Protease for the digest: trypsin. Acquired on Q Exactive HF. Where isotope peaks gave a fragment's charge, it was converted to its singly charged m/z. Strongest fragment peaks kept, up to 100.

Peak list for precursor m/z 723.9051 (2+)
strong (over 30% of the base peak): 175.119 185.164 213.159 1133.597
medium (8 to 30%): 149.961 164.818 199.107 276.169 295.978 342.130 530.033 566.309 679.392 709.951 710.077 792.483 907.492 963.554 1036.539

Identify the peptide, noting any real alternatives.
VITPEDLLFLMR
Confidence in the match: 99%

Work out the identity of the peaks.
175.119 = y1+, 566.309 = y4+, 679.392 = y5+, 792.483 = y6+, 907.492 = y7+, 1036.539 = y8+, 1133.597 = y9+, 213.159 = b2+, 185.164 = a2+, 199.107 = internal TP, 342.130 = internal PED

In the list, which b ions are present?
b2.

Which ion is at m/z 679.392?
m/z 679.392 is due to y5+, that is, the last 5 residues (LFLMR), charge 1+.

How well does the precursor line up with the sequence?
m/z calculated: 723.9049. Resulting error: +0.3 ppm.

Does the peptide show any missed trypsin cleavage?
There are none.